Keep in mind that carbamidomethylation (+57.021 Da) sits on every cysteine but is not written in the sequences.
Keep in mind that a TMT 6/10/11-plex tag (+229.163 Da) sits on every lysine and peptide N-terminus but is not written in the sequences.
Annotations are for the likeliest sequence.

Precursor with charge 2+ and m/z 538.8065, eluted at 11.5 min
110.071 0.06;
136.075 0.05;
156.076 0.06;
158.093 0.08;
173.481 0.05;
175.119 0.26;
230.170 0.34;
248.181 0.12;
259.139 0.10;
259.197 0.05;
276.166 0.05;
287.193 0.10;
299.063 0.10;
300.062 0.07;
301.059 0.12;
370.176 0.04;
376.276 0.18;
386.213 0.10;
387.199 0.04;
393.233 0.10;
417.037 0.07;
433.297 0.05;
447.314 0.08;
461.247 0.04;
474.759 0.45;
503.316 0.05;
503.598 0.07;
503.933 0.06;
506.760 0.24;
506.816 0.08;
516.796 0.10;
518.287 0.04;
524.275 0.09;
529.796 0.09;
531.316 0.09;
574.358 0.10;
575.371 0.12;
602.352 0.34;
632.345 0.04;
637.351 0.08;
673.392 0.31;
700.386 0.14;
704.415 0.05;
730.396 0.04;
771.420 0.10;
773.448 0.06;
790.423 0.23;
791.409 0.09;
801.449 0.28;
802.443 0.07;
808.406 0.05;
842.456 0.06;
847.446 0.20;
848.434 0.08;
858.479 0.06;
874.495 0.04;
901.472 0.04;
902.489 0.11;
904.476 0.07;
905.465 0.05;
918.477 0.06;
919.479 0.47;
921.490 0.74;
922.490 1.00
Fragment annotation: {"158.09": "y1-17", "175.12": "y1", "230.17": "cleaved tag", "259.14": "y2-17", "259.20": "a1", "276.17": "y2", "287.19": "b1", "386.21": "y3-18", "387.20": "y3-17", "503.32": "a3", "529.80": "precursor-18(2+)", "531.32": "b3", "574.36": "a4", "602.35": "b4", "673.39": "b5", "773.45": "a6", "790.42": "y7", "801.45": "b6", "874.50": "a7", "902.49": "b7"}
Best match: GPFAAQTR, confident, 99%
Monoisotopic mass: 1075.5977 Da
Precursor error: +0.7 ppm
Matched intensity: 32%
Backbone bonds with an ion: 6 of 7
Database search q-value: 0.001
Neutral mass: 1075.598 Da

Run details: Organism(s): Chlamydomonas reinhardtii. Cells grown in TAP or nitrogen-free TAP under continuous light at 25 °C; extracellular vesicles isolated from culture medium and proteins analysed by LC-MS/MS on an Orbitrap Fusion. Sample conditions: material: extracellular vesicles from culture medium. The digesting enzyme was trypsin. Mass spectrometer: Orbitrap Fusion. Fragmentation method: HCD.